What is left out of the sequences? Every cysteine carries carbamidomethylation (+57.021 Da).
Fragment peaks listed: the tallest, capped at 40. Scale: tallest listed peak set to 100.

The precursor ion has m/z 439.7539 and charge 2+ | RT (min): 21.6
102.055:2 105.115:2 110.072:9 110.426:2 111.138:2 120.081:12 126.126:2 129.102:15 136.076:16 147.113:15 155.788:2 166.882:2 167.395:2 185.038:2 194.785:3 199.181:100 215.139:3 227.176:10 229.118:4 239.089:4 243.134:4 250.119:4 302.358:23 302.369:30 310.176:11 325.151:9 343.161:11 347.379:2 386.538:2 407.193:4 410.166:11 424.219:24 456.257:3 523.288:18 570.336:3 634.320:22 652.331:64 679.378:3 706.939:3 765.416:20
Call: LIEVNYK
Confidence: 99%
Mods: none
Monoisotopic mass: 877.4909 Da
Explained intensity: 73%
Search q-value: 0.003
From protein: Membrane protein insertase YidC (yidC, Q5ZR81)
Position in protein: 186-192
Measured neutral mass: 877.493 Da
Specificity: one end was not made by the enzyme
Matched peaks:
m/z 147.11: y1
m/z 310.18: y2
m/z 424.22: y3
m/z 523.29: y4
m/z 652.33: y5
m/z 765.42: y6
m/z 227.18: b2
m/z 129.10: y1-H2O
m/z 407.19: y3-NH3
m/z 634.32: y5-H2O
m/z 199.18: a2
m/z 215.14: internal IE-CO
m/z 229.12: internal EV
m/z 243.13: internal IE
m/z 325.15: internal EVN-H2O
m/z 343.16: internal EVN
m/z 102.06: imm E
m/z 136.08: imm Y

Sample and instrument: Sample origin: Legionella pneumophila. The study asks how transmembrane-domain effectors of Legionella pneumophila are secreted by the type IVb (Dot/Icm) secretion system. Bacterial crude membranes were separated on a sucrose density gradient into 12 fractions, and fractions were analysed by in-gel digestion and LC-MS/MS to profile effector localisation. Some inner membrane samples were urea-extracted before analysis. Cleavage enzyme: trypsin. Instrument: Q Exactive, HCD.